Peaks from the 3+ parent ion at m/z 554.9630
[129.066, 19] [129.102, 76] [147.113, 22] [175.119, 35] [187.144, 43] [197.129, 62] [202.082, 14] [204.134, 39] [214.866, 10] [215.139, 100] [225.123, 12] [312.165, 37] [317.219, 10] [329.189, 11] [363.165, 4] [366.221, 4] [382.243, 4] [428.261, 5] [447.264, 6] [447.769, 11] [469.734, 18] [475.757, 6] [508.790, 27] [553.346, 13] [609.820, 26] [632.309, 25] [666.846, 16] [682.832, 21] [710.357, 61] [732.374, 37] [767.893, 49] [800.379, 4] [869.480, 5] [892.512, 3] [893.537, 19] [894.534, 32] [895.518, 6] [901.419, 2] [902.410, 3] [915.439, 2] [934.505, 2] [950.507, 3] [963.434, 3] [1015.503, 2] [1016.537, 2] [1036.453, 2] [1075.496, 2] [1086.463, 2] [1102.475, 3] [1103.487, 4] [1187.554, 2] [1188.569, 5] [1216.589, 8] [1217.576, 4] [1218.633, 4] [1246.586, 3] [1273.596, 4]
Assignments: 175.119 = y1; 363.165 = FQS internal; 382.243 = b4-H2O; 469.734 = y7 2+; 632.309 = y10 2+; 682.832 = y11 2+; 732.374 = y12 2+; 767.893 = y13 2+; 1036.453 = y8-NH3; 1246.586 = y10-NH3
Likeliest peptide: KAVTPLDMNRFQSR
Conf.: 90%
Mods: none
Explained intensity: 21%
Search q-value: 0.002
Source protein: DNA topoisomerase 2-binding protein 1 (Topbp1, Q6ZQF0)
Species: Mus musculus

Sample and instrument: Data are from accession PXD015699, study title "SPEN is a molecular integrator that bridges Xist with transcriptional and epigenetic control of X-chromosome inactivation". The biological source of the sample is Mus musculus. Recorded for this sample: material: nuclear extract; extract: GFP-trap immunoprecipitate. Enzyme used for proteolysis: trypsin. Instrument = Q Exactive HF-X; fragmentation = HCD.